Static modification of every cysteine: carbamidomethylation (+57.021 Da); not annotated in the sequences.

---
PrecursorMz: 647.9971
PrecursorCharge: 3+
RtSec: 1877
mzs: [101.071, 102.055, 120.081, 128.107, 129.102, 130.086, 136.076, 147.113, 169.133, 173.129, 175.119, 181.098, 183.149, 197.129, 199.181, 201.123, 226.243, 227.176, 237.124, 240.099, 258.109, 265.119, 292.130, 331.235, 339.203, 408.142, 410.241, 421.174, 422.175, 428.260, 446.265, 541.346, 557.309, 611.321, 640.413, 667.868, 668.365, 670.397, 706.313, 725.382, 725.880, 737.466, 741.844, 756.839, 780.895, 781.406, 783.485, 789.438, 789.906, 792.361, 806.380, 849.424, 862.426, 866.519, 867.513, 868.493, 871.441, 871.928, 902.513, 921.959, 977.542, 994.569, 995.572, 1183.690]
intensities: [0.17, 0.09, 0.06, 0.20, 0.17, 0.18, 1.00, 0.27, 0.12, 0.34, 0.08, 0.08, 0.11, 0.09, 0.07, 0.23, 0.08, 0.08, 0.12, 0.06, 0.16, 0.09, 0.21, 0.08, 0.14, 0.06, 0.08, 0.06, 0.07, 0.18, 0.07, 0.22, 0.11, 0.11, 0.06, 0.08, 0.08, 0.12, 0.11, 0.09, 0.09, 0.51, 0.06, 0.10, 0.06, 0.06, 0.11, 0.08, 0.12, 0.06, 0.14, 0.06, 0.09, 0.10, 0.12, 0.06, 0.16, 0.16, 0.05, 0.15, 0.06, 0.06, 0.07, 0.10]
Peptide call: VTYEDLPAIITIEDAIK with a calcium ion in place of two protons (+37.947 Da); the site is not settled, 90%
Ions assigned: Imm-E = 102.055 | y1-H2O = 129.102 | y1-NH3 = 130.086 | Imm-Y = 136.076 | y1 = 147.113 | a2 = 173.129 | b2 = 201.123 | y3 = 331.235 | y4 = 446.265 | y13^2 = 725.382 | y13^2+i = 725.880 | y14-H2O^2 = 780.895 | y7 = 789.438 | y14^2 = 789.906 | y15-H2O^2 = 862.426 | y15^2 = 871.441 | y8 = 902.513 | y16^2 = 921.959 | y11 = 1183.690

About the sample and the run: The peptides come from proteins digested with trypsin. Acquired on Orbitrap Exploris 480.